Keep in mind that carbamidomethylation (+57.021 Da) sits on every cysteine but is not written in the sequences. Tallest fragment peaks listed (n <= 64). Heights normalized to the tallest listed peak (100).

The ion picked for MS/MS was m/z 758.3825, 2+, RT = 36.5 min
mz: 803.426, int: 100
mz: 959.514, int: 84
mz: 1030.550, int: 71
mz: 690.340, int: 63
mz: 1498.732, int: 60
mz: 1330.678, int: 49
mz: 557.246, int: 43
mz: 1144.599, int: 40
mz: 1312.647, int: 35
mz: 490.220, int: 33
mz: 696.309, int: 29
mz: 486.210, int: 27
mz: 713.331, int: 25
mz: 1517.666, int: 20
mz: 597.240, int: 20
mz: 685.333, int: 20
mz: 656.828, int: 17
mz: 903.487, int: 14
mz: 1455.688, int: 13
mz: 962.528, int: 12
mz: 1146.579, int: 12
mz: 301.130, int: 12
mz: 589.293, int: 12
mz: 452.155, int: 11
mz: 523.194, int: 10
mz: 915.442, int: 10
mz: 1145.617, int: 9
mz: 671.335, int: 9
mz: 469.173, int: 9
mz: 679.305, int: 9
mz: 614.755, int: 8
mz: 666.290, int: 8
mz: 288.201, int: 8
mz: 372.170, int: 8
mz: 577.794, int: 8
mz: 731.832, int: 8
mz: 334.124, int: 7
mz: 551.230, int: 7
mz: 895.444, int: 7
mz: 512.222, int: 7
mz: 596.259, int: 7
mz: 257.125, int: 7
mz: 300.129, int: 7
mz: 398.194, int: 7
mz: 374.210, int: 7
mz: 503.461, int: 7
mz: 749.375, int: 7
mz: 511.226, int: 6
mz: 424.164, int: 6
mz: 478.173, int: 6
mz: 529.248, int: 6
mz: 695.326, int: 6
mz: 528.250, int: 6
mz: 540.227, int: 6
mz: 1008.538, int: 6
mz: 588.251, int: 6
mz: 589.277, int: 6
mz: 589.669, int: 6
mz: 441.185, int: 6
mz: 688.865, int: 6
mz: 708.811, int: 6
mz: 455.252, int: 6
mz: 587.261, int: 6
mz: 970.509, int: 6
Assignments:
y4	490.220
y5 +V	589.293
y6 +T	690.340
y7 +L	803.426
y9 +GV	959.514
y10 +A	1030.550
y11 +N	1144.599
y12 +W	1330.678
b3 +ANW	372.170
b4 +N	486.210
b5 +A	557.246
b7 +GV	713.331
y12-H2O²⁺	656.828
b6-H2O	596.259
b6-NH3	597.240
b7-H2O	695.326
b7-NH3	696.309
a5	529.248
precursor-H2O²⁺	749.375
int NW	301.130
Putative IDs: {"ANWNAGVLTVDEAR": "secure, 99%"}
Modifications: none | Formula: C65H102N20O22 | Theoretical neutral mass: 1514.7478 Da | Share of listed intensity explained: 60% | Bond coverage: 8 of 13 | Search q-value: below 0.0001 | Species: Caulobacter vibrioides | Observed mass: 1514.750 Da | Order not shown by the fragments: A1-N2, G6-V7, D11-R14

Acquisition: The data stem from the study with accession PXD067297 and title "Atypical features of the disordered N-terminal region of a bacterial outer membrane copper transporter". The sample is from Caulobacter vibrioides NA1000. Experimental condition: strain: NA1000; medium: PYE. Proteolytic enzyme: trypsin. Mass spectrometer used: timsTOF Pro.